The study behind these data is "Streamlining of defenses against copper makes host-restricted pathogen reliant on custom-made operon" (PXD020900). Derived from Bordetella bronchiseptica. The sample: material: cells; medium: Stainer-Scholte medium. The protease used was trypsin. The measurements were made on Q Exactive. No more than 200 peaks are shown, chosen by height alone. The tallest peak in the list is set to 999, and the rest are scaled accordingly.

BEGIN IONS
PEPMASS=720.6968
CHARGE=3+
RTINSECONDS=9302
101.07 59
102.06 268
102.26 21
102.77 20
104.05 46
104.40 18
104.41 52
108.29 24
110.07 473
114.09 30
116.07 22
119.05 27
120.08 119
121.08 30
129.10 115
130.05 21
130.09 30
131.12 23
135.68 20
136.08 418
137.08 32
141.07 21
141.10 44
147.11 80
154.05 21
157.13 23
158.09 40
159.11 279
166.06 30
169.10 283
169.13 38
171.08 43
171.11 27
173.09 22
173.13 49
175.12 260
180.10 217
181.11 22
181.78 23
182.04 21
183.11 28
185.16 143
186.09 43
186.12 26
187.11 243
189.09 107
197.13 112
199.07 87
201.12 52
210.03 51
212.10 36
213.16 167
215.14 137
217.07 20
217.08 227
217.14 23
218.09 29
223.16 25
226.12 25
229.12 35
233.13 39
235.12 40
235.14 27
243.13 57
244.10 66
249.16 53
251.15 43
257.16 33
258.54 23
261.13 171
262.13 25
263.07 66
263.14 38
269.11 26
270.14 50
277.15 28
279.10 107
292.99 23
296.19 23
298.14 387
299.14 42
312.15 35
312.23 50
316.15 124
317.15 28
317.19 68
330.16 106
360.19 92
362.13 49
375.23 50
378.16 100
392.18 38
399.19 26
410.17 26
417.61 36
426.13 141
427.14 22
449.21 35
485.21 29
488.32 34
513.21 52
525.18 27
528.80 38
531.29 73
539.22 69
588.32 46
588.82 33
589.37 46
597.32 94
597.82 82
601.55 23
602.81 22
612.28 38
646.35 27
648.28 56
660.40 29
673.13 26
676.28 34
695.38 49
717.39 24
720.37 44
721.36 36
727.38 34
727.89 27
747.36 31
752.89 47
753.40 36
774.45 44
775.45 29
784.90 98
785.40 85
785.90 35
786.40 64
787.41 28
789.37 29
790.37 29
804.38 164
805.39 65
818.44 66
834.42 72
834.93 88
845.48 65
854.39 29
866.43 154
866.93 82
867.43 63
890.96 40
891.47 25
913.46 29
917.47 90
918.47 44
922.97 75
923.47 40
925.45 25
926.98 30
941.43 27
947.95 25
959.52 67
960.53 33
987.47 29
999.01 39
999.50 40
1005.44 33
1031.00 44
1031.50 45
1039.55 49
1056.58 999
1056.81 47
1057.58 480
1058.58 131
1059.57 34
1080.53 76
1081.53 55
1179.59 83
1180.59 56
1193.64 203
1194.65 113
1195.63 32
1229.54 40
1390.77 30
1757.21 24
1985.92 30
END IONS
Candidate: VSELYDM(ox)IHPNANATLTVR
Posterior probability: 0.99
Competing matches: nothing close
Chemical formula: C93H150N26O31S
Monoisotopic mass: 2159.0681 Da
Source protein: Redoxin (L490_3308, A0ABR4RAP8)
Residues: 105-123
Assignments:
* 102.06 = Imm-E
* 104.05 = Imm-M
* 110.07 = Imm-H
* 136.08 = Imm-Y
* 137.08 = Imm-Y M+1
* 158.09 = y1-NH3
* 159.11 = a2
* 169.10 = b2-H2O
* 173.09 = internal AT
* 173.13 = internal TV-CO
* 175.12 = y1
* 183.11 = internal TV-H2O
* 186.09 = internal NA
* 187.11 = b2
* 189.09 = internal SE-CO
* 197.13 = internal TL-H2O
* 199.07 = internal SE-H2O
* 201.12 = internal TV
* 212.10 = internal PN
* 215.14 = internal TL
* 217.08 = internal SE
* 218.09 = internal SE M+1
* 223.16 = internal IH-CO
* 233.13 = internal M(ox)I-CO
* 235.12 = internal HP
* 243.13 = internal EL
* 249.16 = internal LY-CO
* 251.15 = internal IH
* 257.16 = y2-NH3
* 261.13 = internal M(ox)I
* 263.07 = internal DM(ox)
* 277.15 = internal LY
* 279.10 = internal YD
* 298.14 = b3-H2O
* 299.14 = b3-H2O M+1
* 312.15 = internal SEL-H2O
* 316.15 = b3
* 317.15 = b3 M+1
* 330.16 = internal SEL
* 375.23 = y3
* 392.18 = internal LYD
* 426.13 = internal YDM(ox)
* 427.14 = internal YDM(ox) M+1
* 488.32 = y4
* 513.21 = internal DM(ox)IH
* 528.80 = y10++
* 539.22 = internal LYDM(ox)
* 588.32 = y11-H2O++
* 588.82 = y11-H2O++ M+1
* 589.37 = y5
* 597.32 = y11++
* 597.82 = y11++ M+1
* 660.40 = y6
* 695.38 = y13-CH4SO++
* 727.38 = y13++
* 727.89 = y13++ M+1
* 752.89 = y14-CH4SO++
* 753.40 = y14-CH4SO++ M+1
* 774.45 = y7
* 775.45 = y7 M+1
* 784.90 = y14++
* 785.40 = y14++ M+1
* 785.90 = y14++ M+2
* 786.40 = y14++ M+3
* 845.48 = y8
* 866.43 = y15++
* 866.93 = y15++ M+1
* 867.43 = y15++ M+2
* 890.96 = y16-CH4SO++
* 891.47 = y16-CH4SO++ M+1
* 922.97 = y16++
* 923.47 = y16++ M+1
* 959.52 = y9
* 960.53 = y9 M+1
* 987.47 = y17++
* 999.01 = y18-CH4SO++
* 999.50 = y18-CH4SO++ M+1
* 1031.00 = y18++
* 1031.50 = y18++ M+1
* 1039.55 = y10-NH3
* 1056.58 = y10
* 1057.58 = y10 M+1
* 1058.58 = y10 M+2
* 1193.64 = y11
* 1194.65 = y11 M+1